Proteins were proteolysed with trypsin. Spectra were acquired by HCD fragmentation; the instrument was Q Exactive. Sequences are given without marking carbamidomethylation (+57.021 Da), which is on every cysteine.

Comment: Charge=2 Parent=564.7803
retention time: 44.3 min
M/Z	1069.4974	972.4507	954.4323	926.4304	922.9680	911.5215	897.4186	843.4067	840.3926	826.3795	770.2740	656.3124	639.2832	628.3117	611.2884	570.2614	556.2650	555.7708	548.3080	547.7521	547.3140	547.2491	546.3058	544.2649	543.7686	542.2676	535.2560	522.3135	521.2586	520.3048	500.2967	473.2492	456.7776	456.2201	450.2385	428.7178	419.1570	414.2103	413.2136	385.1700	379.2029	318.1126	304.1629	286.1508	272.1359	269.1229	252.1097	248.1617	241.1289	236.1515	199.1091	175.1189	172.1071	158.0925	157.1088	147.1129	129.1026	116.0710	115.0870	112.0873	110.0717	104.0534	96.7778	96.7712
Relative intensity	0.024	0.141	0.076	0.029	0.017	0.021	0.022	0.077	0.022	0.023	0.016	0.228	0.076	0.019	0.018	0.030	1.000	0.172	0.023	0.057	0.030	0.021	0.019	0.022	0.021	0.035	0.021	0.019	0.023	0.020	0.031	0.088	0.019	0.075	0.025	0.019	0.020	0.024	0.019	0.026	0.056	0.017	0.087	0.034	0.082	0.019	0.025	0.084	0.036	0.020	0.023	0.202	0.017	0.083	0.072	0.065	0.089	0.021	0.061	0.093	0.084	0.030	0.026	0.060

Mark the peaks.
immonium R-NH3 at 112.09 | y1-H2O at 157.11 | y1-NH3 at 158.09 | y1 at 175.12 | b2-NH3 at 269.12 | y3-NH3 at 272.14 | b2 at 286.15 | b3 at 414.21 | y5-NH3 at 456.22 | y5 at 473.25 | b4 at 542.27 | precursor-H2O^2 at 555.77 | precursor-NH3^2 at 556.27 | y6-NH3 at 570.26 | a5 at 628.31 | b5-NH3 at 639.28 | b5 at 656.31 | y8-NH3 at 826.38 | b7 at 840.39 | y8 at 843.41 | b8 at 897.42 | b9 at 954.43 | y9 at 972.45

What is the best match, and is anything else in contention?
REQQNPSGGR
Probability correct: 0.99